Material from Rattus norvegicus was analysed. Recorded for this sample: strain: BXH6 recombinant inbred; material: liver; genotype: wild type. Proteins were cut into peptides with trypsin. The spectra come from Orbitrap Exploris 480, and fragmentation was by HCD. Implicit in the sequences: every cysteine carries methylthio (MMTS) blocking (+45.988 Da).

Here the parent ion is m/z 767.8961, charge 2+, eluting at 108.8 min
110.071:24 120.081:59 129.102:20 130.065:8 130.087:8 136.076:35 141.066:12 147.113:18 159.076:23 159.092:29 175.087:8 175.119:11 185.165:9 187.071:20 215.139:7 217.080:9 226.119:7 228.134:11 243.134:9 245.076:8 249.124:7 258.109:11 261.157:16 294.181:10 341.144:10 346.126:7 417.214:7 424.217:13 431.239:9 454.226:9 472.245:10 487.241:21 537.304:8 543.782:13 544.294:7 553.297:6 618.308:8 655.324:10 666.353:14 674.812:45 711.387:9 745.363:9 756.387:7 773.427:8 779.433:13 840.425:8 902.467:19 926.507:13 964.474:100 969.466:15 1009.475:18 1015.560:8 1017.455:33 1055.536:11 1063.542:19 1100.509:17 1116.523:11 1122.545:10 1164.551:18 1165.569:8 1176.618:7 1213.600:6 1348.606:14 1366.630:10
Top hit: EGTALVPYGLPCIR (very likely)
PTMs: only the fixed ones
Molecular formula: C68H111N17O19S2
Error: +6.0 ppm
Explained intensity: 27%
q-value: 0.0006
Protein: Golgi brefeldin A resistant guanine nucleotide exchange factor 1 (Gbf1, F1M8X9)
Residues: 393-406
Protein's organism: Rattus norvegicus
What each peak is:
175.119	y1
964.474	y8
1063.542	y9
1176.618	y10
187.071	b2
472.245	b5
341.144	b4-H2O
454.226	b5-H2O
553.297	b6-H2O
159.076	a2
417.214	internal-VPYG
136.076	imm. Y